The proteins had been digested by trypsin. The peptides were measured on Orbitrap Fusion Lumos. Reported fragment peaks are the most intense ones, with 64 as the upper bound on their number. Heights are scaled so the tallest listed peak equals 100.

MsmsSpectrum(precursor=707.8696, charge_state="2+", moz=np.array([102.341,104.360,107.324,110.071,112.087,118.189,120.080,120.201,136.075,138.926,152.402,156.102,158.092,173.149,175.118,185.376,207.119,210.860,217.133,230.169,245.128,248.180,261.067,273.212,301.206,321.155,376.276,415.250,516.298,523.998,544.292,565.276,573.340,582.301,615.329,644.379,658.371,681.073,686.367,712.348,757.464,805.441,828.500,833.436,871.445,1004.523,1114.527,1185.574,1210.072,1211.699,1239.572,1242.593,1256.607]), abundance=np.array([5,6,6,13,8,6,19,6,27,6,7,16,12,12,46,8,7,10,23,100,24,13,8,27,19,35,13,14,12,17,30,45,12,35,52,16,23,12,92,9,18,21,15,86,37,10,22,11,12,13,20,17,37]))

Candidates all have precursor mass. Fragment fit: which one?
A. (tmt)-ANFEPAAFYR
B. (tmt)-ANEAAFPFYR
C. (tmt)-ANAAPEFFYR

(tmt)-ANEAAFPFYR, listed as B. A count of matched b and y ions gives 4 for A, 10 for B and 4 for C.

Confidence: 99%
Annotation: 112.087 = Imm-R-NH3, 120.080 = Imm-F, 136.075 = Imm-Y, 158.092 = y(1)-NH3, 175.118 = y(1), 217.133 = internal-FP-CO, 230.169 = cleaved tag, 245.128 = internal-FP, 273.212 = a(1), 301.206 = b(1), 321.155 = y(2)-NH3, 415.250 = b(2), 516.298 = a(3), 544.292 = b(3), 565.276 = y(4)-NH3, 582.301 = y(4), 615.329 = b(4), 658.371 = a(5), 686.367 = b(5), 712.348 = y(5)-NH3, 805.441 = a(6), 833.436 = b(6), 871.445 = y(7), 1114.527 = y(9)